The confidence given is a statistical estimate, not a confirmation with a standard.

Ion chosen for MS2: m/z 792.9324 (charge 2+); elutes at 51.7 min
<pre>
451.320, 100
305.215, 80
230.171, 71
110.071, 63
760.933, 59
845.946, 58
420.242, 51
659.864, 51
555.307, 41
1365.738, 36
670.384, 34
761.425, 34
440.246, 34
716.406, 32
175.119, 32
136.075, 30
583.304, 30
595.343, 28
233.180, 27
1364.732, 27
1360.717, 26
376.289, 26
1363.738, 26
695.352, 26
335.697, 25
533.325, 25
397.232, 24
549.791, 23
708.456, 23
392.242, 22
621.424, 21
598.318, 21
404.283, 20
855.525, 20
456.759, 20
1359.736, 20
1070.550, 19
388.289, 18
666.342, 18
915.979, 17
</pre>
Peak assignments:
ion	m/z
y1	451.320
cleaved tag	305.215
p-CH4SO++	760.933
b1	420.242
a2	555.307
imm(Y)	136.075
b2	583.304
y4	708.456
a1	392.242
y3	621.424
y5	855.525
b7-CH4SO	1070.550
b3-CH4SO	666.342
Top hit: [+304.2071]-DYM[+15.9949]FSGLK[+304.2071] (prob. 99%)
Modifications: a TMTpro tag on the N-terminus, oxidation on M3 and a TMTpro tag on K8; Chemical formula: C60[13C]14H115N11[15N]4O20S; Calculated monoisotopic mass: 1583.8515 Da; Matched intensity: 38%; Backbone bonds with an ion: 6 of 7; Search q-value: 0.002; Protein match: Protein XRP2 (RP2, O75695); Protein's organism: Homo sapiens; Order not fixed by the main ion series: G6-L7

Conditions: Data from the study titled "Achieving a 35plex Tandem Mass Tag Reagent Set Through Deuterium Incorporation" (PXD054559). Sample origin: Homo sapiens. Recorded for this sample: material: cells. The digest was prepared with trypsin. The data were collected using HCD fragmentation.